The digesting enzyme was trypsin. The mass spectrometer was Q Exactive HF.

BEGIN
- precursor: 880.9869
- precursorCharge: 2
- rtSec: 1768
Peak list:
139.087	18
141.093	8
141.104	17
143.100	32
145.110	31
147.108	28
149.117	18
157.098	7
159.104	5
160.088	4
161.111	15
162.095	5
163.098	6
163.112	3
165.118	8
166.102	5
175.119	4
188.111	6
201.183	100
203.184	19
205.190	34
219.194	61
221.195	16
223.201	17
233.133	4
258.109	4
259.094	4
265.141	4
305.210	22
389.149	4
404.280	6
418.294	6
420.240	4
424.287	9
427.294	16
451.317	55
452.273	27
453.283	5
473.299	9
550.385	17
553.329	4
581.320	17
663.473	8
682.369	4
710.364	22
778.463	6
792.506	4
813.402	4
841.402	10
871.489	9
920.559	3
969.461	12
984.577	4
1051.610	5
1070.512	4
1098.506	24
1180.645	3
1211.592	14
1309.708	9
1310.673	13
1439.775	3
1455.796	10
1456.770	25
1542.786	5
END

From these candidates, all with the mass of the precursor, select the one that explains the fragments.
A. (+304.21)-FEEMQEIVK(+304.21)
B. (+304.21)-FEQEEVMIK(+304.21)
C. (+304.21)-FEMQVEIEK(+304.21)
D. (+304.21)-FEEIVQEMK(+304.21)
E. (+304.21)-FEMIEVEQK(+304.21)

A ((+304.21)-FEEMQEIVK(+304.21)).

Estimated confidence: 0.99
Peak identities: 305.210 cleaved tag; 389.149 int EMQ; 424.287 a1; 451.317 y1; 452.273 b1; 550.385 y2; 553.329 a2; 581.320 b2; 663.473 y3; 682.369 a3; 710.364 b3; 792.506 y4; 841.402 b4; 920.559 y5; 969.461 b5; 1051.610 y6; 1070.512 a6; 1098.506 b6; 1180.645 y7; 1211.592 b7; 1309.708 y8; 1310.673 b8